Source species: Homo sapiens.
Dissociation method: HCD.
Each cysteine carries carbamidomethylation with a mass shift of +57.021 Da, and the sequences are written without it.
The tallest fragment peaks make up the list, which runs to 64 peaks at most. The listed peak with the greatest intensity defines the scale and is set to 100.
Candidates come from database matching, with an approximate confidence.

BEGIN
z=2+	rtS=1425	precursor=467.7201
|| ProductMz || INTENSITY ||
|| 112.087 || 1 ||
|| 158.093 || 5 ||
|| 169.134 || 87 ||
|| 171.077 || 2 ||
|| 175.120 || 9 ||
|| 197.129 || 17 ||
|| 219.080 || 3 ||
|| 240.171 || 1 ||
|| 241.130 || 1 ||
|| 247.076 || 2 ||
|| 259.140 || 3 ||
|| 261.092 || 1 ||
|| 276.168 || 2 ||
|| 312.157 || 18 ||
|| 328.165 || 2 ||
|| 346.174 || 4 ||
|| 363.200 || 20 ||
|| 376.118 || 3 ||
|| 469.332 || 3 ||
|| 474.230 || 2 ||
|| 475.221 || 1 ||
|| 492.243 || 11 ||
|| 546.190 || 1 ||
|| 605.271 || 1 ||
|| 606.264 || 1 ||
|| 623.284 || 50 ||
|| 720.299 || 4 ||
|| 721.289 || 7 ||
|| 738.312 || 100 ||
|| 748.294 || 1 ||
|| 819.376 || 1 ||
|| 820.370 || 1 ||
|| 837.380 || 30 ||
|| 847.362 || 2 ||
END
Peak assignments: [(175.120, "y(1)"), (276.168, "y(2)"), (363.200, "y(3)"), (492.243, "y(4)"), (623.284, "y(5)"), (738.312, "y(6)"), (837.380, "y(7)"), (197.129, "b(2)"), (312.157, "b(3)"), (158.093, "y(1)-NH3"), (259.140, "y(2)-NH3"), (346.174, "y(3)-NH3"), (474.230, "y(4)-H2O"), (475.221, "y(4)-NH3"), (605.271, "y(5)-H2O"), (720.299, "y(6)-H2O"), (721.289, "y(6)-NH3"), (819.376, "y(7)-H2O"), (169.134, "a(2)"), (219.080, "int(DM-CO)"), (247.076, "int(DM)"), (261.092, "int(ME)"), (376.118, "int(DME)"), (112.087, "imm. R-NH3")]
Potential peptides:
  PVDMESTR | confident, 99%
Elemental formula: C37H63N11O15S; Bond coverage: 7 of 7; Protein: Histone-lysine N-methyltransferase SUV39H1 (SUV39H1, O43463); Species: Homo sapiens; Order not fixed by the main ion series: none